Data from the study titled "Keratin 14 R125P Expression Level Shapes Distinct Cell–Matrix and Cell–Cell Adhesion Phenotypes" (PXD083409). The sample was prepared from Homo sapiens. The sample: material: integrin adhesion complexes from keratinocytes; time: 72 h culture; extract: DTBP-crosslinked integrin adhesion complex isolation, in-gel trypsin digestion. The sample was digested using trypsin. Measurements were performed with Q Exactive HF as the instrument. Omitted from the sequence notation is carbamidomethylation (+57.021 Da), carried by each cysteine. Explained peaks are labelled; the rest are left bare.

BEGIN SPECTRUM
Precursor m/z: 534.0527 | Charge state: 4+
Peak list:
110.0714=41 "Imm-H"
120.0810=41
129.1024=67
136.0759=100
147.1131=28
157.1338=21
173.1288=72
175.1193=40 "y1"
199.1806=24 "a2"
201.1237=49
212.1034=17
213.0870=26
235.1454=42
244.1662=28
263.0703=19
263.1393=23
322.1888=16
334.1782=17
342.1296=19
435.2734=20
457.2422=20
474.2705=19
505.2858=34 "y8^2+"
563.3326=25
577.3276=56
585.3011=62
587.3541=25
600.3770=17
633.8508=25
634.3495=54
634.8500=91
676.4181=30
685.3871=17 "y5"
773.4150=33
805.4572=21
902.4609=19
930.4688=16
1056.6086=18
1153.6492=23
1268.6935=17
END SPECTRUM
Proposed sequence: ILIHSVSLSSSPNIM[Oxidation]LLHR (prob. 0.60)
Observed mass: 2132.182 Da